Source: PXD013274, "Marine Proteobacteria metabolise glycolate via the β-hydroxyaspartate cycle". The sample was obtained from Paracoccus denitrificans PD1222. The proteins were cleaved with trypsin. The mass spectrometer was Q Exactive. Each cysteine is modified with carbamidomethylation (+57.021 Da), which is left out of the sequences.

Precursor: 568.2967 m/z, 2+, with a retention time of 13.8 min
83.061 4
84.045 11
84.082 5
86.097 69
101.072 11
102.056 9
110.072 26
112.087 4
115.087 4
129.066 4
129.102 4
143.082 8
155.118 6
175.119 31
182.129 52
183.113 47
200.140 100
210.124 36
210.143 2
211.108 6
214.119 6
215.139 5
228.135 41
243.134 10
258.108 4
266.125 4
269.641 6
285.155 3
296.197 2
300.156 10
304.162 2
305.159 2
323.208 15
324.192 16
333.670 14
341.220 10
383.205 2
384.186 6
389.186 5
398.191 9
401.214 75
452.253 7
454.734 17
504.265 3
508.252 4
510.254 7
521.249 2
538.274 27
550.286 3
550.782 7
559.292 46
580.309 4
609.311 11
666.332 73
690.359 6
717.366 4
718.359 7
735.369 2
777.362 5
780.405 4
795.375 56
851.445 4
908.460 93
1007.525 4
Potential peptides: {"QVLEGAHPER": "99%"}
Modified residues: none; Chemical formula: C48H78N16O16; Calculated monoisotopic mass: 1134.5782 Da; Error: +0.6 ppm; Matched intensity: 83%; Bonds covered: 9 of 9; Source protein: Large ribosomal subunit protein uL13 (rplM, A1B6A9); Location: 91-100; Protein's organism: Paracoccus denitrificans; Measured neutral mass: 1134.579 Da
Labelled peaks: {"84.045": "immonium E-H2O", "86.097": "immonium L/I", "101.072": "a1", "102.056": "immonium E", "110.072": "immonium H", "112.087": "immonium R-NH3", "129.066": "internal-GA", "175.119": "y1", "200.140": "a2", "210.124": "b2-H2O", "211.108": "b2-NH3", "215.139": "internal-LE-CO", "228.135": "b2", "243.134": "internal-LE", "258.108": "internal-EGA", "266.125": "internal-GAH", "300.156": "internal-LEG", "304.162": "y2", "305.159": "y5²⁺", "323.208": "b3-H2O", "324.192": "b3-NH3", "333.670": "y6²⁺", "341.220": "b3", "383.205": "y3-H2O", "384.186": "y3-NH3", "389.186": "y7-H2O²⁺", "398.191": "y7²⁺", "401.214": "y3", "452.253": "b4-H2O", "454.734": "y8²⁺", "504.265": "y9²⁺", "510.254": "b5-NH3", "521.249": "y4-NH3", "538.274": "y4", "559.292": "precursor-H2O²⁺", "580.309": "b6-H2O", "609.311": "y5", "666.332": "y6", "717.366": "b7-H2O", "718.359": "b7-NH3", "777.362": "y7-H2O", "795.375": "y7", "908.460": "y8", "1007.525": "y9"}
Probable co-eluting peptide: AAAAASSASTVTK, 2+, precursor 568.30. Ions: b2 143.082, b3 214.119, b4 285.155, y8 780.405, y9 851.445